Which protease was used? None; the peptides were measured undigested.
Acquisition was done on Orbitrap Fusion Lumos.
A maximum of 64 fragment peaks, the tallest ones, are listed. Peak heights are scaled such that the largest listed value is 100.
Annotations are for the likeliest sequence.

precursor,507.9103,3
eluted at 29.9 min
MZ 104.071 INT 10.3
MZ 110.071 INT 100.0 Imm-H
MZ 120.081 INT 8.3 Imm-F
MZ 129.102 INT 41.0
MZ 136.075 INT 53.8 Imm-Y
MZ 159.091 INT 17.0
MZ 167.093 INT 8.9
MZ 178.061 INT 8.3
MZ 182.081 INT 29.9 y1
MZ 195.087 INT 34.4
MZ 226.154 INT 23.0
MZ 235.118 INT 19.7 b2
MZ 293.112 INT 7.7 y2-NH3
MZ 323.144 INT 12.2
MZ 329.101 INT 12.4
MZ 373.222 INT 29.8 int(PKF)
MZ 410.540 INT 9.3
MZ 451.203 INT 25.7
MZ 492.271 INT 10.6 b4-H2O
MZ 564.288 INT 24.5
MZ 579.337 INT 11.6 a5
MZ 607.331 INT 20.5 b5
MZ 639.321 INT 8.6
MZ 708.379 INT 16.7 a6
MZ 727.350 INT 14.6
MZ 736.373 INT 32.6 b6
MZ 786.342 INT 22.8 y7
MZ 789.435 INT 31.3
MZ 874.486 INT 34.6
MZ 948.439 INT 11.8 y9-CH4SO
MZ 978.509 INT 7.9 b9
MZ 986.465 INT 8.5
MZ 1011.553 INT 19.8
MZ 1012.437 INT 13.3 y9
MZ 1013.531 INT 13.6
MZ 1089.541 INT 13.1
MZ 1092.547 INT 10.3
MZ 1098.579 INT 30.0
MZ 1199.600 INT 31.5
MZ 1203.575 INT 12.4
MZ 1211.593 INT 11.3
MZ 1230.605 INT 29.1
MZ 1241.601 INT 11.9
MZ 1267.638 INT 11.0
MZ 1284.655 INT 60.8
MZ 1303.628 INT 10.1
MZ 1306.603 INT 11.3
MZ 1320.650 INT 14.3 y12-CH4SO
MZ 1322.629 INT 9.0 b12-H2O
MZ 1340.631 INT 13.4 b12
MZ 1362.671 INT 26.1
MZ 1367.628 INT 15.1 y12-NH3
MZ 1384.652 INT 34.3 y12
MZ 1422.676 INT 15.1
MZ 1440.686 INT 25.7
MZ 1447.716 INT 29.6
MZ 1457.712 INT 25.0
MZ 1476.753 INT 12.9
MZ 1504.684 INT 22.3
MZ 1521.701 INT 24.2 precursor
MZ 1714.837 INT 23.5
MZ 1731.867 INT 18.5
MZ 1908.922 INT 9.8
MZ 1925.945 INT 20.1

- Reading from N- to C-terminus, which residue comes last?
  The residue is tyrosine (Y).

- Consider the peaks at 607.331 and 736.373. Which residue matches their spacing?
  The peaks are 129.042 apart, matching glutamate (E) with residue mass 129.043.

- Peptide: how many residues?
  Number of residues: 13.

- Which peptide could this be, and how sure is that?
  HPKFPEGGKM[+15.9949]SQY [secure, 99%]

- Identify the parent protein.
  NADH-cytochrome b5 reductase 1 (CYB5R1, Q9UHQ9, Homo sapiens), residues 122 to 134.

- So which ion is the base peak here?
  That peak, m/z 110.071, is Imm-H: the immonium ion of histidine.

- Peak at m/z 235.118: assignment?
  m/z 235.118 is identified as b2, representing the first 2 residues (HP), charge 1+.